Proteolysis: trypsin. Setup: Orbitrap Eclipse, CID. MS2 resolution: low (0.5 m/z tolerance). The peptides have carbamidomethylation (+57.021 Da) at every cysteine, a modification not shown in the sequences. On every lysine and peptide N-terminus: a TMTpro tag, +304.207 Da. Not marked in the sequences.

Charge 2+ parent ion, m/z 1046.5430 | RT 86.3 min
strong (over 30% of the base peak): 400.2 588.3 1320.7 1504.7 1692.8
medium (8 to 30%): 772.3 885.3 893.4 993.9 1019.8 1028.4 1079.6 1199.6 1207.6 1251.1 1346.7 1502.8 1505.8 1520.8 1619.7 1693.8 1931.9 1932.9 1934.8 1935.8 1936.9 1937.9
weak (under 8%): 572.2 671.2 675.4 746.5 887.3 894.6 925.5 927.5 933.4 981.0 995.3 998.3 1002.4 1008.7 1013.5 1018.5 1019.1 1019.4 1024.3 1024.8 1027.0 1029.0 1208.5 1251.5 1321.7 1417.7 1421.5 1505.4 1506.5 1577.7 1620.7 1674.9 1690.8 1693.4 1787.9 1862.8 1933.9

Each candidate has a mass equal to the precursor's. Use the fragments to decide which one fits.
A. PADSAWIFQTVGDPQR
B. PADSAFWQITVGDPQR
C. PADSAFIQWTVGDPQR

Candidate B: PADSAFWQITVGDPQR.

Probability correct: 99%
Fragment matches:
1692.8 b13
400.2 y3
1504.7 y13
1320.7 b9
588.3 b3
1502.8 b11-H2O
893.4 b6
1207.6 b8
1199.6 y10
1520.8 b11
1079.6 b7
1346.7 y11
772.3 y7
1619.7 y14
885.3 y8
1013.5 y9
746.5 b5
1417.7 y12
572.2 y5
1321.7 b9 M+1
675.4 b4
1208.5 b8 M+1
1690.8 y15
1577.7 b12
1674.9 b13-H2O
1620.7 y14 M+1
894.6 b6 M+1